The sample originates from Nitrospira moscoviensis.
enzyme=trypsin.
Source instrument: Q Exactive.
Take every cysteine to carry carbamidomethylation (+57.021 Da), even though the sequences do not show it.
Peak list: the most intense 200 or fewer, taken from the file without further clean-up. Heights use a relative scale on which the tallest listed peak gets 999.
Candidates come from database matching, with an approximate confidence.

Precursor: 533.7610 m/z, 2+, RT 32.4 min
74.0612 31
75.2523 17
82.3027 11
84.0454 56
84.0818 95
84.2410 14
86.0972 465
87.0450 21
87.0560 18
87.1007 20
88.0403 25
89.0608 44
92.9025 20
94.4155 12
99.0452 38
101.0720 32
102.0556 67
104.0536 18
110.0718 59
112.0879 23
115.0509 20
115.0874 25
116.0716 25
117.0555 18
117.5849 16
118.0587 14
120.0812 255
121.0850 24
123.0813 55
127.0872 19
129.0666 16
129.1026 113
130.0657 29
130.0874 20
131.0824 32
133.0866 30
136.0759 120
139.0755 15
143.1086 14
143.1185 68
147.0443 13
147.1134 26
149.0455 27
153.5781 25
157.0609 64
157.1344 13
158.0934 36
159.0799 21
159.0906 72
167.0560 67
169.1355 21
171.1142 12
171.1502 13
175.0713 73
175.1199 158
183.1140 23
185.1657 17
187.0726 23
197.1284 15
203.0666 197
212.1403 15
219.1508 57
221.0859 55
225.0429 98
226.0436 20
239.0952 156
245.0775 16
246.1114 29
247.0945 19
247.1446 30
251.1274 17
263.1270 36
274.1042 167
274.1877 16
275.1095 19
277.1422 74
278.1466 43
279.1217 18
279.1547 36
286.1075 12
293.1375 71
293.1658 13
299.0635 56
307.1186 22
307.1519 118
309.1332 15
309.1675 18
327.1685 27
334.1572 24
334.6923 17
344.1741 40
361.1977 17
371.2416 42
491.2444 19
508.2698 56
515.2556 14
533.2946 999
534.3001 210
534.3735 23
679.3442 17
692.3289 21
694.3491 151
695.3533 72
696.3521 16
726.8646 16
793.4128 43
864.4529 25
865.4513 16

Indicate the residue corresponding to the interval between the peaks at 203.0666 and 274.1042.
The match is alanine (A): gap 71.0376, residue mass 71.0371.

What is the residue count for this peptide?
Its length is 8 residues.

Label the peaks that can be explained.
mz,ion
88.0403,immonium D
112.0879,immonium R-NH3
120.0812,immonium F
121.0850,immonium F+i
158.0934,y1-NH3
159.0906,immonium W
175.0713,a2
175.1199,y1
203.0666,b2
246.1114,a3
274.1042,b3
275.1095,b3+i
344.1741,y2-NH3
361.1977,y2
491.2444,y3-NH3
508.2698,y3
694.3491,y4
695.3533,y4+i
696.3521,y4+2i
793.4128,y5
864.4529,y6
865.4513,y6+i

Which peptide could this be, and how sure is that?
SDAVWFWR
Certainty: very high, 99%

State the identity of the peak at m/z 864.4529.
The ion y6 gives the peak at m/z 864.4529; it corresponds to the last 6 residues (AVWFWR), charge 1+.

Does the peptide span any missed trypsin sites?
No missed sites.

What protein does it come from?
Putative Cytochrome c (NITMOv2_0731, A0A0K2G980), residues 105 to 112.

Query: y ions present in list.
y1, y2, y3, y4, y5 and y6.